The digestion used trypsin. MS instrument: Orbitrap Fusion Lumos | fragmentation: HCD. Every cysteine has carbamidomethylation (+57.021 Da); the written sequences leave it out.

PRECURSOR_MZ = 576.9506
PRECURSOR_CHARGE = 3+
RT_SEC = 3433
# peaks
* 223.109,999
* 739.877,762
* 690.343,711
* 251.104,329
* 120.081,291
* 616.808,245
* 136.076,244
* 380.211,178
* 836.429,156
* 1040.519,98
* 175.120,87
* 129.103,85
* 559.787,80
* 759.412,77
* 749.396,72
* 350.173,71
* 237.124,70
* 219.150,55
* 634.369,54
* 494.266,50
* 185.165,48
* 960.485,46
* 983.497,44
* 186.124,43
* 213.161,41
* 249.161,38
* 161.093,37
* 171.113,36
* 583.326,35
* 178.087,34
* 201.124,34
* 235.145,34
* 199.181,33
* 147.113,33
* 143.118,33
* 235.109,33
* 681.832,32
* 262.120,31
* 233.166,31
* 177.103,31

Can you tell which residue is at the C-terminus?
The residue is arginine (R).

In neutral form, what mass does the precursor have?
M = (m/z − 1.00728) × 3 = 1727.830 Da.

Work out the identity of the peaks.
a2 223.109 | y12(2+) 739.877 | y11(2+) 690.343 | b2 251.104 | immonium F 120.081 | y10(2+) 616.808 | immonium Y 136.076 | y6(2+) 380.211 | y1 175.120 | y9(2+) 559.787 | y6 759.412 | b3 350.173 | y8(2+) 494.266 | y11-NH3(2+) 681.832 | int. FN 262.120

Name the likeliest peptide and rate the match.
SYVFNMLDGEELRR (firm)
Probably mixed in: LGFSDFQIAR (2+), giving b2 171.113 | y5 634.369 | y6 749.396 | y7 836.429 | y8 983.497 | y9 1040.519